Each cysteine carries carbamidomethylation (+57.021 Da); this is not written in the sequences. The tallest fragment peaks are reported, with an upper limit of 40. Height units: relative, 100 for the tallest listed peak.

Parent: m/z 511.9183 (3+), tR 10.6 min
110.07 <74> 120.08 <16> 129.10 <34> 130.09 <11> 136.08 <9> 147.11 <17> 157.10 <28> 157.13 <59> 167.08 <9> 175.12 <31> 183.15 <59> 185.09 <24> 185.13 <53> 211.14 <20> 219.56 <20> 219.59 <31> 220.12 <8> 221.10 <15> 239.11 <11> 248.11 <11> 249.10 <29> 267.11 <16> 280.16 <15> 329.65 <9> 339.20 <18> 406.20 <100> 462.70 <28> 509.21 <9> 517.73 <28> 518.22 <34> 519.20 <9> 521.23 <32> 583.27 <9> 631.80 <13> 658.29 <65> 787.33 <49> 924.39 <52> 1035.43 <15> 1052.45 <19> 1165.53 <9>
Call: IASPIQHEHDSGSR (0.99)
Modifications: none | Calculated mass: 1532.7332 Da | Explained intensity: 81% | Bonds covered: 10 of 13 | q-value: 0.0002 | Species: Saccharomyces cerevisiae | Neutral mass: 1532.733 Da
Fragment ions:
mz,ion
175.12,y1
406.20,y4
521.23,y5
658.29,y6
329.65,y6^2
787.33,y7
924.39,y8
462.70,y8^2
1052.45,y9
1165.53,y10
583.27,y10^2
631.80,y11^2
185.13,b2
1035.43,y9-NH3
517.73,y9-H2O^2
518.22,y9-NH3^2
157.13,a2
157.10,internal SP-CO
167.08,internal SP-H2O
183.15,internal PI-CO
185.09,internal SP
211.14,internal PI
239.11,internal HE-CO
249.10,internal HE-H2O
267.11,internal HE
339.20,internal PIQ
110.07,Imm-H

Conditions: Sample origin: Saccharomyces cerevisiae. Sample details: strain: BY4741; material: anti-HA immunoprecipitate of cell lysate; genotype: rub1 deletion expressing HA-tagged P. falciparum NEDD8; treatment: anti-HA immunoprecipitation; medium: YPD; extract: in-gel tryptic digest. The proteins underwent trypsin digestion. Spectra from Q Exactive HF, fragmentation method HCD.